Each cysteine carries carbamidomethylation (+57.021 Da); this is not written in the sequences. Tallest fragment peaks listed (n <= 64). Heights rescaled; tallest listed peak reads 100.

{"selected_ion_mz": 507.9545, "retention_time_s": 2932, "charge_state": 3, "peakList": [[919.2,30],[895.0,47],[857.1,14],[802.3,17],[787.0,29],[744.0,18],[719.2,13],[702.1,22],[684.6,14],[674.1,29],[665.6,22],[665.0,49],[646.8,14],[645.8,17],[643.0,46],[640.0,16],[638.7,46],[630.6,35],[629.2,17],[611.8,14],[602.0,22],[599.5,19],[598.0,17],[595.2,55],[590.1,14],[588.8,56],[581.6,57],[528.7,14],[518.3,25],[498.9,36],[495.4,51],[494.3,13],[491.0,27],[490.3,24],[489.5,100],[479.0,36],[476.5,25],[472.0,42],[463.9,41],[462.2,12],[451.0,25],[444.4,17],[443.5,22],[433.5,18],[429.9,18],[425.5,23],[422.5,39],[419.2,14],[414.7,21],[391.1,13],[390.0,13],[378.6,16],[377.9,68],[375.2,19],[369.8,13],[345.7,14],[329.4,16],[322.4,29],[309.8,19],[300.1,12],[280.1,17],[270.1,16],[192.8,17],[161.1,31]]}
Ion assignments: y4 = 390.0, y6 +FQ = 665.0, y11(2+) = 588.8, y12(2+) +V = 638.7, b6 = 643.0, b7 +T = 744.0, b8 +L = 857.1, b11(2+) +FQG = 595.2, b12(2+) +A = 630.6, b13(2+) +S = 674.1
Top candidate: FVVPISTLFQGASR
Match confidence: 90%
Formula: C71H112N18O19
Theoretical neutral mass: 1520.8351 Da
Precursor error: +4.3 ppm
Bonds covered: 9 of 13
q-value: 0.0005
Source protein: 3-phosphoshikimate 1-carboxyvinyltransferase (aroA, A0A2T5IN57)
Order taken from the database: F1-V2, P4-S6, F9-Q10

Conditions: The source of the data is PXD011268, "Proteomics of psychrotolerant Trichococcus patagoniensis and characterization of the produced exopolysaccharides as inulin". In terms of species, the sample is from Trichococcus patagoniensis. Conditions of this sample: strain: DSM 18806T; material: cells; treatment: growth at 0 °C; extract: French press lysate, in-gel tryptic digest; fraction: gel slice c. Peptides were produced with trypsin as the protease. MS instrument: LTQ Orbitrap | fragmentation: CID. MS2 resolution: low (0.5 m/z tolerance).